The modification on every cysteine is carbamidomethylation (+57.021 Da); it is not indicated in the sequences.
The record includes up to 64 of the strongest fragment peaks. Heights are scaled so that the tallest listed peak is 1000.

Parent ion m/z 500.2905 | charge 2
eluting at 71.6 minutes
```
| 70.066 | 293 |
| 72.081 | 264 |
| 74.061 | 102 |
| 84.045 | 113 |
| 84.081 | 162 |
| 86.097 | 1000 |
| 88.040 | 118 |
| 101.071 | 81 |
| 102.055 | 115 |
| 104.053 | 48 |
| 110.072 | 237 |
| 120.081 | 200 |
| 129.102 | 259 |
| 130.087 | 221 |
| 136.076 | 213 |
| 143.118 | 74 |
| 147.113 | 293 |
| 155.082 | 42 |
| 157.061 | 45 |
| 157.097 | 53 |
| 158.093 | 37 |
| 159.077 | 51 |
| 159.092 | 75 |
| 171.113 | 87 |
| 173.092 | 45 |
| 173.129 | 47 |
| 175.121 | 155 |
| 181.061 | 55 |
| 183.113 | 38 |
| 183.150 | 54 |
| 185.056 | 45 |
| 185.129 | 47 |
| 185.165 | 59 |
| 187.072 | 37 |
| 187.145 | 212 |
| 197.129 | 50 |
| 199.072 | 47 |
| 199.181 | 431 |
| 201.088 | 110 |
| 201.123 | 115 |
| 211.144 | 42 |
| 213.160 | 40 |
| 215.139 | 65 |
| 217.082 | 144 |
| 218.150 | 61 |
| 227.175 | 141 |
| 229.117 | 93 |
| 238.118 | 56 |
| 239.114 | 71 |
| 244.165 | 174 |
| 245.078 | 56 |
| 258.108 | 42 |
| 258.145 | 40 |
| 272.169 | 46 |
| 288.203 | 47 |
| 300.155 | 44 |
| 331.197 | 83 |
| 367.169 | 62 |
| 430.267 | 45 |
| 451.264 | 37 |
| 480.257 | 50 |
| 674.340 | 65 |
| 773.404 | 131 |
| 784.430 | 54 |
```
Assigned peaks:
* 70.066 = imm(P)
* 72.081 = imm(V)
* 84.045 = imm(E-H2O)
* 84.081 = imm(K-NH3)
* 86.097 = imm(L/I)
* 88.040 = imm(D)
* 102.055 = imm(E)
* 129.102 = y1-H2O
* 130.087 = y1-NH3
* 147.113 = y1
* 185.165 = int IV-CO
* 199.181 = a2
* 201.123 = int VE-CO
* 213.160 = int IV
* 217.082 = int ED-CO
* 227.175 = b2
* 229.117 = int VE
* 244.165 = y2
* 245.078 = int ED
* 331.197 = y3
* 430.267 = y4
* 674.340 = y6
* 773.404 = y7
Top hit: LIVEDVSPK, 99%
Monoisotopic mass: 998.5648 Da; Mass error: +1.6 ppm; Explained intensity: 60%; Cleavages seen: 6 of 8; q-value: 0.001; Taxon: Caenorhabditis elegans; Neutral mass: 998.566 Da

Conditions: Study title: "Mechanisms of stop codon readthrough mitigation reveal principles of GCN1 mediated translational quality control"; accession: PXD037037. Species listed for the study: Caenorhabditis elegans and Homo sapiens. The peptides come from proteins digested with trypsin. Data were collected with HCD fragmentation on Q Exactive HF.